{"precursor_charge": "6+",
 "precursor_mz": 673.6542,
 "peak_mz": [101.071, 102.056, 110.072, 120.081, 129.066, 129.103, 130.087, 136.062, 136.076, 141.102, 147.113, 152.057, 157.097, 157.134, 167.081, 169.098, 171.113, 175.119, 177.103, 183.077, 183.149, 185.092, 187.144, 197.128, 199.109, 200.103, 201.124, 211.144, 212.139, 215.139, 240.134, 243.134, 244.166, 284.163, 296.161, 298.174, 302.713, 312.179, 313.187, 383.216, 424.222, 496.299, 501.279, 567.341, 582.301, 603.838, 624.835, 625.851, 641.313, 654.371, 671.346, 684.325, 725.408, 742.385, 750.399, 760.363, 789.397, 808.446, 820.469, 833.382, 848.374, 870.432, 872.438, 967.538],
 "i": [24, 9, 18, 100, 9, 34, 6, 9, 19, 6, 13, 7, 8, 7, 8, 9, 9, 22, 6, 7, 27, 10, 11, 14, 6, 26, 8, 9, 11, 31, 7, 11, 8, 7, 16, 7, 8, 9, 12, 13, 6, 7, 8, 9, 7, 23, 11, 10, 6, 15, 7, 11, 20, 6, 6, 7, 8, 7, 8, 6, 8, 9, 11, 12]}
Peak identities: y1 175.12, y2 312.18, y3 383.22, y4 496.30, y5 567.34, y6 654.37, y7 725.41, y8 872.44, y13++ 684.33, y15++ 789.40, b2 243.13, y8-CH4SO 808.45, b3-H2O 296.16, b4-H2O 424.22, a1 102.06, a2 215.14, IAQ internal 313.19, immonium Q 101.07, immonium H 110.07, immonium F 120.08
Peptide candidates:
#1 EIAQPTGDKTAAQFSVS(ph)PSTFQSPISSSSFM(ox)ASALAHR as its M+1 isotope | speculative
#2 EIAQPTGDKTAAQFSVSPSTFQS(ph)PISSSSFM(ox)ASALAHR as its M+1 isotope | speculative
#3 EIAQPTGDKTAAQFS(ph)VSPSTFQSPISSSSFM(ox)ASALAHR as its M+1 isotope | speculative
#4 EIAQPTGDKTAAQFSVSPS(ph)TFQSPISSSSFM(ox)ASALAHR as its M+1 isotope | speculative

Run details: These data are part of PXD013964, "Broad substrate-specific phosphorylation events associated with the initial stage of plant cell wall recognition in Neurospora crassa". The biological source of the sample is Neurospora crassa. Sample conditions: strain: FGSC 2489; genotype: wild type; medium: Vogel's salts, pre-grown on 2% sucrose; treatment: D-glucose; dose: 2 mM; time: 2 minute; extract: IMAC phosphopeptide enrichment. Proteins were subjected to digestion with trypsin. Spectra were acquired on Q Exactive.